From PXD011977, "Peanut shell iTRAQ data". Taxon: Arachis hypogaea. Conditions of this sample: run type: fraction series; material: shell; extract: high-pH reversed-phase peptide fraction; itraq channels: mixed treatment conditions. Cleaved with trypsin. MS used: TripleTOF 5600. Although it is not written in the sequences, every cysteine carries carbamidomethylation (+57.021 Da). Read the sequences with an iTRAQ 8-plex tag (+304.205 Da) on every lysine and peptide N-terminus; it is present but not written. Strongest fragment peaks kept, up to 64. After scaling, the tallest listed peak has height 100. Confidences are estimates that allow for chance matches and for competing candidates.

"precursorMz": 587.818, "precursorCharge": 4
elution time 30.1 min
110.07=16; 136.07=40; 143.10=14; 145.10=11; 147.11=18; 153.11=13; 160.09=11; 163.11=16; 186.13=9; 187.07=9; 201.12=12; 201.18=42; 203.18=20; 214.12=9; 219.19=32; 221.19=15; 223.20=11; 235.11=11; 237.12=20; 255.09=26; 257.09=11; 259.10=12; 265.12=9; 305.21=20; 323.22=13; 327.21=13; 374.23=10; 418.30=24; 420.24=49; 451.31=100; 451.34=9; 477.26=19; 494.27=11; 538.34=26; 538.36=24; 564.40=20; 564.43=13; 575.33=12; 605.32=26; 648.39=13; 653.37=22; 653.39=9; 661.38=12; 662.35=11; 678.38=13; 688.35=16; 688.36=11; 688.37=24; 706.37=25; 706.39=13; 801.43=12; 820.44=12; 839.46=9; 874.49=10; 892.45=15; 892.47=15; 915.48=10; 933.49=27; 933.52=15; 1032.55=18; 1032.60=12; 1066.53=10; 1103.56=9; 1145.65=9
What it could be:
1. DGQTLNVLVTYDAN(deam)SK with an M+1 precursor - probable, 85%
Calculated monoisotopic mass: 2346.2528 Da
Precursor neutral mass: 2347.243 Da (M+1 peak)
Order not shown by the fragments: L5-N6, T10-A13
Fragment ions: 451.31: y1; 538.34: y2; 653.37: y3; 1103.56: y7; 420.24: b1; 477.26: b2; 605.32: b3; 706.37: b4; 933.49: b6; 1032.55: b7; 1145.65: b8; 706.39: y4-H2O; 688.36: b4-H2O; 801.43: b5-H2O; 915.48: b6-H2O; 136.07: immonium Y; 305.21: intact tag